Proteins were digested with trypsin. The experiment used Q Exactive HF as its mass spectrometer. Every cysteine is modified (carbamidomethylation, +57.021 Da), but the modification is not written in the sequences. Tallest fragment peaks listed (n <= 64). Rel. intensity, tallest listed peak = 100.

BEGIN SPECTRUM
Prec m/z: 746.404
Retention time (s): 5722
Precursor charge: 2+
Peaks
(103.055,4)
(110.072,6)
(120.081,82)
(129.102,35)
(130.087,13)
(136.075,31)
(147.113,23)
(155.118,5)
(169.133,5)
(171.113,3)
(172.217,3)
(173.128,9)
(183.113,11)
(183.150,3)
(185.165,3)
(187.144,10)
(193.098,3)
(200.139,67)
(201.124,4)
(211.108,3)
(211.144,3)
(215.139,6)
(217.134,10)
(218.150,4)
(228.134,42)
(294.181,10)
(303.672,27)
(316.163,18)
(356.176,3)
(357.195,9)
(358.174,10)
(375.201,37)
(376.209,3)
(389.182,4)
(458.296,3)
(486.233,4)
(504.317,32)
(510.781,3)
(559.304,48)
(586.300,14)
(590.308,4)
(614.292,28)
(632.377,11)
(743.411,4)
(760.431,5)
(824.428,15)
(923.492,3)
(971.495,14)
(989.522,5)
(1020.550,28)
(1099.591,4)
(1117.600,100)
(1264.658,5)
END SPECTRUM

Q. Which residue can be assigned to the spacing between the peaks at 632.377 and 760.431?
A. The difference is 128.054, which corresponds to glutamine (Q), residue mass 128.059.

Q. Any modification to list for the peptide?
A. No modifications to list.

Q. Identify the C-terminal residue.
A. The residue is lysine (K).

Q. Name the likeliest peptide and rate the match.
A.
1. NLFPPYQGAPLFK, firm

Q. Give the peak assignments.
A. imm(F) = 120.081 | y1-H2O = 129.102 | y1-NH3 = 130.087 | imm(Y) = 136.075 | y1 = 147.113 | internal-PL-CO = 183.150 | a2 = 200.139 | b2-NH3 = 211.108 | internal-PL = 211.144 | b2 = 228.134 | y2 = 294.181 | b3-H2O = 357.195 | b3-NH3 = 358.174 | b3 = 375.201 | internal-PYQ = 389.182 | internal-PPYQ = 486.233 | y4 = 504.317 | y9^2 = 510.781 | y10^2 = 559.304 | internal-PPYQGA = 614.292 | y6 = 632.377 | y7-NH3 = 743.411 | y7 = 760.431 | y8 = 923.492 | y9 = 1020.550 | y10 = 1117.600 | y11 = 1264.658

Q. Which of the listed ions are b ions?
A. b2 and b3.

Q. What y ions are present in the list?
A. y1, y2, y4, y6, y7, y8, y9, y10 and y11.

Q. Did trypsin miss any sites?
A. The peptide contains none.